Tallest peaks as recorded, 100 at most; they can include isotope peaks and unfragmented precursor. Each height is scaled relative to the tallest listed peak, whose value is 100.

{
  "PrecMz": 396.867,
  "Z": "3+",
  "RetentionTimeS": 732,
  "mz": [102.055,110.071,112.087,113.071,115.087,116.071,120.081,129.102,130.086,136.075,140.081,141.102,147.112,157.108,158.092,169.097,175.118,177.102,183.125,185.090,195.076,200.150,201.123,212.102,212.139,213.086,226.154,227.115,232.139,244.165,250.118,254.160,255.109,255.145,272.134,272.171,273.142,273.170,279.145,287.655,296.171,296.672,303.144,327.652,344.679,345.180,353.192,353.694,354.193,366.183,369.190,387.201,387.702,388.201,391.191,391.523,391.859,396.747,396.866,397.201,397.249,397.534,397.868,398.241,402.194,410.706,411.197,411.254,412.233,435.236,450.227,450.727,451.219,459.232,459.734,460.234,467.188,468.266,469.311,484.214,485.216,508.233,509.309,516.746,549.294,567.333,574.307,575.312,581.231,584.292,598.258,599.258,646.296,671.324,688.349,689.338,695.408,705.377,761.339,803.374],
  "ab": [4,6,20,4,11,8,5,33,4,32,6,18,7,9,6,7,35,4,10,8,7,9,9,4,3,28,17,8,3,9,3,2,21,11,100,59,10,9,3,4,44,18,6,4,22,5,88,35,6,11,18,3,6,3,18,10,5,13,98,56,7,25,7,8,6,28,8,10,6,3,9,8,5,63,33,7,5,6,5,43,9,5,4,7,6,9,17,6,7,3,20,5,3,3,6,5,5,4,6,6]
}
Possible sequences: {"RDPN(deam)NYRPR": 0.99}
Calculated mass: 1187.5796 Da | Explained intensity: 74% | Observed mass: 1187.579 Da | Order not fixed by the main ion series: Y6-R7
Fragment matches: immonium R-NH3 = 112.087; immonium Y = 136.075; y1-H2O = 157.108; y1-NH3 = 158.092; y1 = 175.118; int(DP-CO) = 185.090; int(DP) = 213.086; y2-H2O = 254.160; b2-NH3 = 255.109; y2-NH3 = 255.145; b2 = 272.134; y2 = 272.171; y4-NH3 2+ = 287.655; y4 2+ = 296.171; y4 2+ 13C = 296.672; y5-NH3 2+ = 344.679; y5-NH3 2+ 13C = 345.180; y5 2+ = 353.192; y5 2+ 13C = 353.694; y5 2+ 13C2 = 354.193; b3 = 369.190; parent-NH3 3+ = 391.191; parent-NH3 3+ 13C = 391.523; parent-NH3 3+ 13C2 = 391.859; parent 3+ = 396.866; parent 3+ 13C = 397.201; parent 3+ 13C2 = 397.534; parent 3+ 13C3 = 397.868; y6-NH3 2+ = 402.194; y6 2+ = 410.706; y7 2+ = 459.232; y7 2+ 13C = 459.734; y7 2+ 13C2 = 460.234; b4-NH3 = 467.188; b4 = 484.214; b4 13C = 485.216; y8-NH3 2+ = 508.233; y8 2+ = 516.746; y4-NH3 = 574.307; y4-NH3 13C = 575.312; b5-NH3 = 581.231; b5 = 598.258; b5 13C = 599.258; int(PN(deam)NYR) = 646.296; y5-NH3 = 688.349; y5 = 705.377; y6-NH3 = 803.374

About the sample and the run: Source species: Homo sapiens. The sample: run type: fraction series; strain: MHCC97H; material: cells; health: hepatocellular carcinoma; method: Q Exactive, data-dependent LC-MS/MS. Fragmented using HCD.